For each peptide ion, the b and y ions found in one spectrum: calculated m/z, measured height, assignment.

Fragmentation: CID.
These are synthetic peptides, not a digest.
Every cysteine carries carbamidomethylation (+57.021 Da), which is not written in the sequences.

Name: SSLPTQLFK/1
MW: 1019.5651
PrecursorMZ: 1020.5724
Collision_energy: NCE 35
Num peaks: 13
288.1554 1 b3+
294.1812 1 y2+
385.2082 1 b4+
407.2653 6 y3+
486.2558 1 b5+
535.3239 6 y4+
614.3144 4 b6+
636.3715 2 y5+
727.3985 8 b7+
733.4243 100 y6+
846.5084 21 y7+
874.4669 6 b8+
933.5404 2 y8+

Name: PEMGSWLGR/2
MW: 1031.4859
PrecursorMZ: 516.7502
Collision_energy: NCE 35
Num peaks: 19
175.1190 2 y1+
227.1026 39 b2+
232.1404 6 y2+
266.1555 1 y4++
338.1823 1 y6++
345.2245 7 y3+
358.1431 11 b3+
403.7025 5 y7++
415.1646 2 b4+
468.2238 1 y8++
502.1966 6 b5+
531.3038 11 y4+
618.3358 8 y5+
675.3573 42 y6+
688.2759 2 b6+
801.3600 3 b7+
806.3978 100 y7+
858.3815 1 b8+
935.4404 14 y8+

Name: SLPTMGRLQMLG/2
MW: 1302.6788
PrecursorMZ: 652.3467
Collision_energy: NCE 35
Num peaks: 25
189.1234 1 y2+
201.1234 1 b2+
298.1761 1 b3+
320.1638 3 y3+
359.2074 1 y6++
372.1971 1 b7++
399.2238 1 b4+
448.2224 1 y4+
453.2384 1 y8++
492.7684 1 b9++
530.2643 2 b5+
552.2886 100 y10++
558.2886 17 b10++
561.3065 1 y5+
587.2858 1 b6+
614.8307 44 b11++
717.4076 1 y6+
743.3868 2 b7+
774.4291 5 y7+
856.4709 3 b8+
905.4695 1 y8+
984.5295 7 b9+
1006.5172 1 y9+
1103.5699 4 y10+
1115.5699 5 b10+

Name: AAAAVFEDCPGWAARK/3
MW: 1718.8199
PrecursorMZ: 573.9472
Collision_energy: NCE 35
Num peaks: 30
187.6292 1 y3++
214.1186 4 b3+
223.1477 1 y4++
285.1557 11 b4+
303.2139 1 y2+
316.1874 1 y5++
374.2510 1 y3+
384.2242 16 b5+
393.2245 1 y7++
445.2881 1 y4+
473.2398 2 y8++
531.2925 10 b6+
595.2746 14 y10++
631.3674 1 y5+
660.3351 1 b7+
668.8088 100 y11++
688.3889 1 y6+
718.3430 55 y12++
753.8616 31 y13++
775.3621 1 b8+
785.4417 1 y7+
787.3644 1 b15++
789.3801 54 y14++
824.8987 1 y15++
935.3928 1 b9+
945.4724 1 y8+
1032.4456 1 b10+
1089.4669 1 b11+
1189.5419 1 y10+
1417.6205 1 b14+

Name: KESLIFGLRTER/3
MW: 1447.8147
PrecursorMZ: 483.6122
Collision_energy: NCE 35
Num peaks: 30
173.0921 1 b3++
175.1190 4 y1+
203.1082 1 y3++
258.1448 1 b2+
281.1588 1 y4++
304.1616 1 y2+
337.7008 1 y5++
345.1768 1 b3+
366.2116 1 y6++
388.2211 1 b7++
405.2092 1 y3+
439.7458 7 y7++
444.7631 1 b8++
458.2609 1 b4+
496.2878 9 y8++
522.8137 1 b9++
552.8298 5 y9++
561.3104 1 y4+
571.3450 1 b5+
573.3375 1 b10++
596.3458 73 y10++
637.8588 7 b11++
660.8671 100 y11++
674.3944 1 y5+
718.4134 1 b6+
731.4158 1 y6+
775.4349 1 b7+
878.4843 1 y7+
888.5189 1 b8+
991.5684 1 y8+

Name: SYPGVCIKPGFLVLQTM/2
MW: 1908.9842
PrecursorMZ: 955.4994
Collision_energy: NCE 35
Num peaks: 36
379.1646 4 y3+
405.1768 4 b4+
453.2311 1 b8++
492.2487 8 y4+
501.7575 1 b9++
504.2453 12 b5+
530.2682 1 b10++
567.3230 5 y10++
591.3171 3 y5+
623.8651 3 y11++
660.3445 3 b12++
664.2759 10 b6+
704.4011 5 y6+
709.8787 9 b13++
753.4146 4 y13++
766.4207 39 b14++
777.3600 46 b7+
851.4695 7 y7+
880.9738 41 b16++
905.4550 27 b8+
908.4910 10 y8+
911.9833 18 y16++
1002.5077 6 b9+
1005.5438 61 y9+
1059.5292 2 b10+
1133.6387 100 y10+
1206.5975 8 b11+
1246.7228 15 y11+
1319.6816 16 b12+
1406.7534 42 y12+
1418.7501 31 b13+
1505.8219 3 y13+
1531.8341 27 b14+
1562.8433 5 y14+
1659.8927 5 b15+
1659.8961 5 y15+

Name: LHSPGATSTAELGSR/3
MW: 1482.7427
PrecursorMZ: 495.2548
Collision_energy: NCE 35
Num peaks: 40
160.0899 1 y3++
175.1190 4 y1+
216.6319 1 y4++
218.1212 1 b4++
251.1503 2 b2+
262.1510 20 y2+
281.1532 3 y5++
282.1505 1 b6++
316.6718 5 y6++
319.1725 100 y3+
332.6743 5 b7++
338.1823 1 b3+
367.1956 18 y7++
376.1903 12 b8++
410.7116 13 y8++
426.7141 14 b9++
432.2565 32 y4+
435.2350 4 b4+
461.2354 4 y9++
462.2327 58 b10++
492.2565 1 b5+
496.7540 1 y10++
525.2647 1 y11++
526.7540 41 b11++
561.2991 57 y5+
563.2936 6 b6+
583.2960 98 b12++
611.8068 29 b13++
617.3071 4 y13++
632.3362 30 y6+
655.3228 8 b14++
664.3413 60 b7+
685.8366 5 y14++
733.3839 12 y7+
751.3734 4 b8+
820.4159 4 y8+
852.4210 3 b9+
923.4581 2 b10+
1049.5222 1 y11+
1052.5007 2 b11+

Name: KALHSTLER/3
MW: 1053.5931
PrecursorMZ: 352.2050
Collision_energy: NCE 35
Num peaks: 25
157.1153 3 b3++
175.1190 25 y1+
200.1394 4 b2+
209.1264 4 y3++
225.6448 28 b4++
259.6503 4 y4++
269.1608 18 b5++
303.1663 31 y5++
304.1616 19 y2+
313.2234 13 b3+
319.6847 25 b6++
371.6957 22 y6++
376.2267 7 b7++
417.2456 100 y3+
428.2378 22 y7++
440.7480 7 b8++
450.2823 27 b4+
463.7563 96 y8++
518.2933 32 y4+
537.3143 1 b5+
605.3253 33 y5+
638.3621 2 b6+
742.3842 1 y6+
751.4461 1 b7+
880.4887 1 b8+

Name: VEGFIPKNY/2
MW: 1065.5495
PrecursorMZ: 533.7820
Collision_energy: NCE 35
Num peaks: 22
182.0812 10 y1+
229.1183 22 b2+
261.1396 1 y4++
286.1397 6 b3+
296.1241 3 y2+
317.6816 1 y5++
386.2236 1 b7++
391.2158 1 y6++
419.7265 3 y7++
424.2191 3 y3+
433.2082 18 b4+
443.2451 79 b8++
484.2478 2 y8++
521.2719 100 y4+
546.2922 25 b5+
634.3559 30 y5+
643.3450 2 b6+
771.4399 3 b7+
781.4243 5 y6+
838.4457 55 y7+
885.4828 15 b8+
967.4883 3 y8+

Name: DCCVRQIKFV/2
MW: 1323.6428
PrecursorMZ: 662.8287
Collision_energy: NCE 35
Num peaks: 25
265.1547 7 y2+
276.0649 4 b2+
346.1362 1 b5++
393.2496 7 y3+
395.7503 1 y6++
410.1654 3 b6++
436.0955 3 b3+
445.2845 1 y7++
466.7075 3 b7++
506.3337 1 y4+
525.2999 2 y8++
530.7549 6 b8++
535.1639 1 b4+
604.2892 100 b9++
605.3152 30 y9++
634.3923 8 y5+
691.2650 5 b5+
790.4934 6 y6+
819.3236 10 b6+
889.5618 2 y7+
932.4077 58 b7+
1049.5924 2 y8+
1060.5027 21 b8+
1207.5710 1 b9+
1209.6230 1 y9+

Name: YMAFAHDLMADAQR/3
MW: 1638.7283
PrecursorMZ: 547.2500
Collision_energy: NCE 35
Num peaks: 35
175.1190 2 y1+
245.1244 1 y4++
280.6430 1 y5++
295.1111 7 b2+
303.1775 2 y2+
346.1632 2 y6++
361.1600 1 b6++
366.1482 3 b3+
374.2146 5 y3+
402.7053 1 y7++
418.6734 2 b7++
460.2187 2 y8++
475.2155 5 b8++
489.2416 9 y4+
513.2166 1 b4+
560.2787 12 y5+
564.2667 4 y10++
576.2543 2 b10++
584.2537 1 b5+
633.7678 3 b11++
637.8010 7 y11++
669.2863 2 b12++
673.3195 100 y12++
691.3192 6 y6+
721.3126 4 b6+
738.8398 8 y13++
804.4033 1 y7+
836.3396 1 b7+
919.4302 1 y8+
949.4236 3 b8+
1080.4641 1 b9+
1127.5262 1 y10+
1151.5012 1 b10+
1266.5282 1 b11+
1274.5946 1 y11+

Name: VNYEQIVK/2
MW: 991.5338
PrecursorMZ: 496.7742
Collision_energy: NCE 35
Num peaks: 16
147.1128 4 y1+
214.1186 27 b2+
244.1656 1 y4++
246.1812 7 y2+
359.2653 5 y3+
377.1819 8 b3+
390.2185 5 y6++
447.2400 7 y7++
487.3239 21 y4+
506.2245 2 b4+
616.3665 24 y5+
634.2831 2 b5+
747.3672 5 b6+
779.4298 100 y6+
846.4356 13 b7+
893.4727 16 y7+

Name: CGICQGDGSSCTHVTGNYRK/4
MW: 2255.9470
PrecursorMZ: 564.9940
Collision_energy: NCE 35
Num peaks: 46
213.1187 1 y5+++
218.0594 4 b2+
303.2139 4 y2+
319.1745 1 y5++
325.5104 1 y8+++
331.1435 21 b3+
359.1930 1 y9+++
369.6983 2 y6++
412.5365 6 y10+++
419.2325 3 y7++
441.5472 17 y11+++
466.2773 4 y3+
470.5579 10 y12+++
487.7620 8 y8++
489.5650 47 y13+++
491.1741 30 b4+
527.9073 21 y14+++
538.2858 18 y9++
546.9145 44 y15+++
580.3202 2 y4+
589.6006 5 y16+++
618.3011 30 y10++
619.2327 22 b5+
637.3416 29 y5+
642.9442 6 y17+++
661.8171 87 y11++
676.2542 8 b6+
704.2878 4 b19+++
705.3331 31 y12++
710.7556 4 b13++
733.8439 100 y13++
738.3893 3 y6+
760.2898 2 b14++
791.2811 46 b7+
791.3574 46 y14++
810.8136 28 b15++
819.8681 29 y15++
837.4577 1 y7+
839.3243 1 b16++
848.3026 4 b8+
883.8974 1 y16++
896.3458 1 b17++
935.3346 1 b9+
974.5167 1 y8+
1020.4547 1 y18++
1322.6270 1 y11+

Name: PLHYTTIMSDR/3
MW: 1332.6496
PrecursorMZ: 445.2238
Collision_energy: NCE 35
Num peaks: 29
175.1190 4 y1+
189.0926 1 y3++
211.1441 1 b2+
254.6128 15 y4++
256.1368 1 b4++
290.1459 3 y2+
306.6606 11 b5++
311.1549 12 y5++
348.2030 19 b3+
357.1845 11 b6++
361.6787 4 y6++
377.1779 49 y3+
412.2025 2 y7++
413.7265 20 b7++
479.2468 10 b8++
493.7342 1 y8++
508.2184 100 y4+
511.2664 3 b4+
522.7628 1 b9++
580.2762 4 b10++
612.3140 5 b5+
618.8057 1 y10++
621.3025 12 y5+
713.3617 23 b6+
722.3502 7 y6+
823.3978 1 y7+
826.4457 12 b7+
957.4863 1 b8+
1044.5183 1 b9+